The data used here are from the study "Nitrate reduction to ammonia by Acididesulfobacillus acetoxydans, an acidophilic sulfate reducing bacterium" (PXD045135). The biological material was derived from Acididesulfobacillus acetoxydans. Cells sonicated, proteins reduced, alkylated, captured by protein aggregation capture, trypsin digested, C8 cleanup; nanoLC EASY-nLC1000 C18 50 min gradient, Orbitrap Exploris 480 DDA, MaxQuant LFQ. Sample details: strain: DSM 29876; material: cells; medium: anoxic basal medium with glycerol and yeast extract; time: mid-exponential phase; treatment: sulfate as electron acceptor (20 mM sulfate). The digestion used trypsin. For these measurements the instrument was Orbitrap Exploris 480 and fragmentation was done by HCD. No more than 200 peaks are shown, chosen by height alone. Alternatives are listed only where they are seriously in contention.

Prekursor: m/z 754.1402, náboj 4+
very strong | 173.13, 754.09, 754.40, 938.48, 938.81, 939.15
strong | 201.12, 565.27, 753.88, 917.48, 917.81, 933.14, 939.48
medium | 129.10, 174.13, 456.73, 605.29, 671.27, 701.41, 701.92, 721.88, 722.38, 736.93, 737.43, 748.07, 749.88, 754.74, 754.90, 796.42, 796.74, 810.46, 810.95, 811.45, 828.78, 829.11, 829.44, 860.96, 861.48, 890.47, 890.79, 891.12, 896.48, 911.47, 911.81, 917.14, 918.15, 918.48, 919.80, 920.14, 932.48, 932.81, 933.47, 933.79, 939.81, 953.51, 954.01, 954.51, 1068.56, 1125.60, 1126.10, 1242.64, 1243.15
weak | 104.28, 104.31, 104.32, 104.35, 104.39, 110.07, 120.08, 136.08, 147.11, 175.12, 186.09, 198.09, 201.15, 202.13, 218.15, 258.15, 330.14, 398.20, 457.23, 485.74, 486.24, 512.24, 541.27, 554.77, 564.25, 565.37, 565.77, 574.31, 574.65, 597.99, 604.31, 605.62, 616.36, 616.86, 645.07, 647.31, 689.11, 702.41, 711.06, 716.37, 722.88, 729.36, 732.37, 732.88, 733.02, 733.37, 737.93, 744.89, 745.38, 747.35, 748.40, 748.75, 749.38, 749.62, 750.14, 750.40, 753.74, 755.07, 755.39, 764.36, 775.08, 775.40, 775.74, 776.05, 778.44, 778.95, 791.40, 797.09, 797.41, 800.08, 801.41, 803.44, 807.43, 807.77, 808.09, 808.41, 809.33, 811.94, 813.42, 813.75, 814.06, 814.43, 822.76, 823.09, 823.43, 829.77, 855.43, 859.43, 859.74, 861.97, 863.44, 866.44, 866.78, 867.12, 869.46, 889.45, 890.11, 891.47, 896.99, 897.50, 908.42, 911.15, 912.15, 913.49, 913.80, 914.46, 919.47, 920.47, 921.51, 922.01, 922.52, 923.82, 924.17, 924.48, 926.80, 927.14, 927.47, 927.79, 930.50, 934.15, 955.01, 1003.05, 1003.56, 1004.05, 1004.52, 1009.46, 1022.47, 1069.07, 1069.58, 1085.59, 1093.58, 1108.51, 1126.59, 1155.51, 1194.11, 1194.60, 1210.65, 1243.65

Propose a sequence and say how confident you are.
SLGSANPHNMVNATM[Oxidation]AGLTSLKRAEEVAK
Certainty: 99%
Lower-ranked matches: nothing close

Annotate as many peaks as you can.
110.07: H immonium
129.10: y1-H2O
147.11: y1
173.13: a2
174.13: a2 M+1
186.09: internal AN
201.12: b2
202.13: b2 M+1
218.15: y2
258.15: b3
330.14: internal GSAN
398.20: b5-H2O
512.24: b6-H2O
554.77: b11 2+
574.31: y16 3+
597.99: y17 3+
616.36: y11 2+
616.86: y11 2+ M+1
647.31: b13 2+
701.41: y13 2+
701.92: y13 2+ M+1
736.93: y14 2+
737.43: y14 2+ M+1
737.93: y14 2+ M+2
747.35: b8-NH3
749.62: prec-H2O 4+
749.88: prec-NH3 4+
764.36: b8
778.44: y15-CH4SO 2+
778.95: y15-CH4SO 2+ M+1
796.42: y22 3+
810.46: y15 2+
813.75: b24 3+
828.78: y23 3+
829.11: y23 3+ M+1
860.96: y16 2+
890.47: y25 3+
890.79: y25 3+ M+1
891.12: y25 3+ M+2
896.48: y17 2+
896.99: y17 2+ M+1
897.50: y17 2+ M+2
921.51: y18-CH4SO 2+
922.01: y18-CH4SO 2+ M+1
932.81: b27 3+
933.14: b27 3+ M+1
933.47: b27 3+ M+2
938.48: y27 3+
938.81: y27 3+ M+1
939.15: y27 3+ M+2
939.48: y27 3+ M+3
953.51: y18 2+
954.01: y18 2+ M+1
954.51: y18 2+ M+2
955.01: y18 2+ M+3
1003.05: y19 2+
1003.56: y19 2+ M+1
1009.46: b10
1068.56: y20 2+
1069.07: y20 2+ M+1
1069.58: y20 2+ M+2
1108.51: b11
1125.60: y21 2+
1126.10: y21 2+ M+1
1126.59: y21 2+ M+2
1194.11: y22 2+
1210.65: y23-CH4SO 2+
1242.64: y23 2+
1243.15: y23 2+ M+1
1243.65: y23 2+ M+2

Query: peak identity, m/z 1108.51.
The ion b11 accounts for m/z 1108.51: the first 11 residues (SLGSANPHNMV), charge 1+.